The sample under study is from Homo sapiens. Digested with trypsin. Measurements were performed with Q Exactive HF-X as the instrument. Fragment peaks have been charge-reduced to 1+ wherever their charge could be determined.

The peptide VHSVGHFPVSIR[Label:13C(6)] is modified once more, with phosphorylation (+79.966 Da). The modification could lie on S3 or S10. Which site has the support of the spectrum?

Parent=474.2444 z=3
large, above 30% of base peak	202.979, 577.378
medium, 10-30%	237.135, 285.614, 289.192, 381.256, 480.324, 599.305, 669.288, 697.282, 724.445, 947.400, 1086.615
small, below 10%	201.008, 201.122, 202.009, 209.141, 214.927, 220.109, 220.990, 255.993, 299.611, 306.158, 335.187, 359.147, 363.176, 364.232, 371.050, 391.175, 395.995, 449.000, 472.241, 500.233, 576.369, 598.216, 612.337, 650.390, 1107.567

Ion evidence (y5++ at 289.192, y5 at 577.378 and b6 at 697.282) fits S3, not S10. Result: site S3, VHS[Phospho]VGHFPVSIR[Label:13C(6)].

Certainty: 0.99
Peak identities:
ion	m/z
y3	381.256
y4	480.324
y5	577.378
y5++	289.192
y6	724.445
b2	237.135
b6	697.282
y3-NH3	364.232
y10-H3PO4	1086.615
y11-H3PO4++	612.337
b3-H3PO4	306.158
b6-H3PO4	599.305
a2	209.141
a6	669.288
internal SI	201.122